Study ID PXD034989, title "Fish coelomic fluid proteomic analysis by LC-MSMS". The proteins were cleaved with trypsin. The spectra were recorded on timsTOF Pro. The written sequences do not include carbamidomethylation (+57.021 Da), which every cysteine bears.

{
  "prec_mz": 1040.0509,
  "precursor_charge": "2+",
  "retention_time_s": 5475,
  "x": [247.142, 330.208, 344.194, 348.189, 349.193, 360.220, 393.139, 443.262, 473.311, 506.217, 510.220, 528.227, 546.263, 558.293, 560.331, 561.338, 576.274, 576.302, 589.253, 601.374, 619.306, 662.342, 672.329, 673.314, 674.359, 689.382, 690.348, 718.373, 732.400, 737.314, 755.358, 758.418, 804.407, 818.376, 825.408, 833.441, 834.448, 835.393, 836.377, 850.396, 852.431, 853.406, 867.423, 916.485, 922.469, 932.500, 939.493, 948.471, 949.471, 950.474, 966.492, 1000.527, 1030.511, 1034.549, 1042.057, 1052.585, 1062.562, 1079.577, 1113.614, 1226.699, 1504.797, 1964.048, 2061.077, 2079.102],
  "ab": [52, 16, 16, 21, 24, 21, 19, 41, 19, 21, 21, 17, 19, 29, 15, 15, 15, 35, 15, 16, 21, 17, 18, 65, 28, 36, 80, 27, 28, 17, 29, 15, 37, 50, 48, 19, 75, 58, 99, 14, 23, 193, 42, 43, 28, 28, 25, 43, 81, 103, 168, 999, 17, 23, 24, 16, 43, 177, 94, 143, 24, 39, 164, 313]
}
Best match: VFTLDNYLLPVDESINVK (99%)
Chemical formula: C96H151N21O30 | Calculated mass: 2078.0936 Da | Error: -3.0 ppm | Matched intensity: 72% | Cleavages seen: 11 of 17 | Neutral mass: 2078.087 Da
Marked peaks:
247.142,b2
348.189,b3
360.220,y3
393.139,int. DNY
443.262,b4-H2O
473.311,y4
528.227,int. PVDES
558.293,b5-H2O
576.302,b5
672.329,b6-H2O
673.314,b6-NH3
689.382,y6
690.348,b6
804.407,y7
825.408,a7
835.393,b7-H2O
836.377,b7-NH3
853.406,b7
948.471,b8-H2O
949.471,b8-NH3
966.492,b8
1000.527,y9
1062.562,b9-NH3
1079.577,b9
1113.614,y10
1226.699,y11
2079.102,parent